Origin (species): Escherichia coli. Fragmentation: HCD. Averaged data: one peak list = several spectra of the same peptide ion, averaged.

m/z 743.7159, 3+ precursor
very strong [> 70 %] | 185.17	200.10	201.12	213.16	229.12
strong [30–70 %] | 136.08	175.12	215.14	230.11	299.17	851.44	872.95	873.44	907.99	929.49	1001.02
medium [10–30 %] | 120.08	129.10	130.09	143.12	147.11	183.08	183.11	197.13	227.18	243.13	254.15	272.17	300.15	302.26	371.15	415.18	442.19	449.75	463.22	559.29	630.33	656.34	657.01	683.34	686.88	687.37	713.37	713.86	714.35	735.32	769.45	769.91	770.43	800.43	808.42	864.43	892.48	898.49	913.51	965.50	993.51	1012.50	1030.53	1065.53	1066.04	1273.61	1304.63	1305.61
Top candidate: VEADIYINLQGDEPMIRPR - high, 99%
Modifications: none; Molecular formula: C97H157N27O31S; Calculated monoisotopic mass: 2228.1260 Da; Intensity explained: 44%; Bond coverage: 12 of 18; Order not shown by the fragments: L9-D12, P14-R17
Labelled peaks:
* 175.12 = y1
* 272.17 = y2
* 769.45 = y6
* 898.49 = y7
* 449.75 = y7++
* 656.34 = y11++
* 713.37 = y12++
* 769.91 = y13++
* 851.44 = y14++
* 907.99 = y15++
* 965.50 = y16++
* 1001.02 = y17++
* 1065.53 = y18++
* 229.12 = b2
* 300.15 = b3
* 415.18 = b4
* 201.12 = a2
* 299.17 = internal-LQG
* 463.22 = internal-ADIY
* 136.08 = imm Y
* 713.86 = y12++ iso1
* 714.35 = y12++ iso2
* 1066.04 = y18++ iso1